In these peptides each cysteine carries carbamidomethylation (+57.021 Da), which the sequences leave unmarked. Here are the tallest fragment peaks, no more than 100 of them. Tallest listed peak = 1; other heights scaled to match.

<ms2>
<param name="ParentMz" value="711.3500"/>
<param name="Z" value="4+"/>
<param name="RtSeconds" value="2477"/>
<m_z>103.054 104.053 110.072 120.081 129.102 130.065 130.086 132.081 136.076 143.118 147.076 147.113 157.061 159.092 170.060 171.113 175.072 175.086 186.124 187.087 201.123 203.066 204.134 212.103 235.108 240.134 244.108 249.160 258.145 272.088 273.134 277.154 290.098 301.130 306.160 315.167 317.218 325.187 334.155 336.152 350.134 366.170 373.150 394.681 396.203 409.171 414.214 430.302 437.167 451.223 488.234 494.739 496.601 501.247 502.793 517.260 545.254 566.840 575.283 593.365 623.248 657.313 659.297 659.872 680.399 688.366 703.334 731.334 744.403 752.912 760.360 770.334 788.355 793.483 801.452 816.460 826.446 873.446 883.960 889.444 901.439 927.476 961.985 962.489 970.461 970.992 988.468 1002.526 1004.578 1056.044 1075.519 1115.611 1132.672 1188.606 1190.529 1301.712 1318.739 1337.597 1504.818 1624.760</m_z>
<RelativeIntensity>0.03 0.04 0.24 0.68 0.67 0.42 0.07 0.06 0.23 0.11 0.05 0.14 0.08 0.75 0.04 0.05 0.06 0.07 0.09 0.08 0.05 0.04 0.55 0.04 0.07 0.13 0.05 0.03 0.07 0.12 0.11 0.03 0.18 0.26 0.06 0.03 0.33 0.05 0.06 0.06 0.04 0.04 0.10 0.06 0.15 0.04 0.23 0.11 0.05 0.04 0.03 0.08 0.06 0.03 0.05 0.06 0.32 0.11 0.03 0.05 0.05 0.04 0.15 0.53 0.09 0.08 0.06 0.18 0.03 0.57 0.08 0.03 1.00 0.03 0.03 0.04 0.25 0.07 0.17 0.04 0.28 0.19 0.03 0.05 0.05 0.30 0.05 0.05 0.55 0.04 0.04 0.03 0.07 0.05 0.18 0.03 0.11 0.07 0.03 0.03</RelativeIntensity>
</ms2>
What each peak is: y1+ +K 147.113, y2+ +G 204.134, y3+ +I 317.218, y4+ +I 430.302, y5+ +Y 593.365, y6+ +S 680.399, y7+ +L 793.483, y9+ +PN 1004.578, y9++ 502.793, y10+ +K 1132.672, y10++ 566.840, y12+ +GE 1318.739, y12++ 659.872, y13+ +W 1504.818, y13++ 752.912, y14++ +F 826.446, y15++ +D 883.960, y16++ +S 927.476, y17++ +S 970.992, y19++ +GL 1056.044, b2+ +HY 301.130, b3+ +L 414.214, b4+ +M 545.254, b4++ 273.134, b5+ +W 731.334, b5++ 366.170, b6+ +G 788.355, b6++ 394.681, b7+ +L 901.439, b7++ 451.223, b8+ +S 988.468, b8++ 494.739, b10+ +SD 1190.529, b11+ +F 1337.597, y1-H2O+ 129.102, y1-NH3+ 130.086, y2-H2O+ 186.124, y12-NH3+ 1301.712, y13-NH3++ 744.403, y17-H2O++ 961.985, b3-H2O+ 396.203, b8-H2O+ 970.461, a4+ 517.260, a5+ 703.334, a6+ 760.360, a7+ 873.446, int GL-CO 143.118, int SS-CO 147.076, int SS-H2O 157.061, int GL 171.113, int SS 175.072, int LS 201.123, int SD 203.066, int PN 212.103, int EK-H2O 240.134, int WG 244.108, int YL-CO 249.160, int EK 258.145, int SSD-H2O 272.088, int YL 277.154, int SSD 290.098, int FW-CO 306.160, int GEK 315.167, int PNL 325.187, int FW 334.155, int SDF 350.134, int WGE 373.150, int SSDF 437.167, int LMWG 488.234, int WGEK 501.247, int PNLSY 575.283, int PNLSYI 688.366, immonium M 104.053, immonium H 110.072, immonium F 120.081, immonium Y 136.076, immonium W 159.092, y17-H2O++ isotope 962.489
Top hit: HYLMWGLSSDFWGEKPNLSYIIGK picked at isotope +1
Match probability: 90%
Lower-ranked matches: none
Modified residues: none
Calculated monoisotopic mass: 2840.3996 Da
Intensity explained: 89%
Bond coverage: 20 of 23
From protein: Complement C3 (C3, P01024)
Residues: 1601-1624
Taxon: Homo sapiens
Observed mass: 2841.371 Da (M+1 peak)
Stretches of unproven order: H1-Y2, G13-E14, P16-N17

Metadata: Sample species: Homo sapiens. Experimental condition: material: blood plasma; clinical group: obesity; extract: undepleted plasma digest. The protease here was trypsin. Fragmentation was carried out by HCD.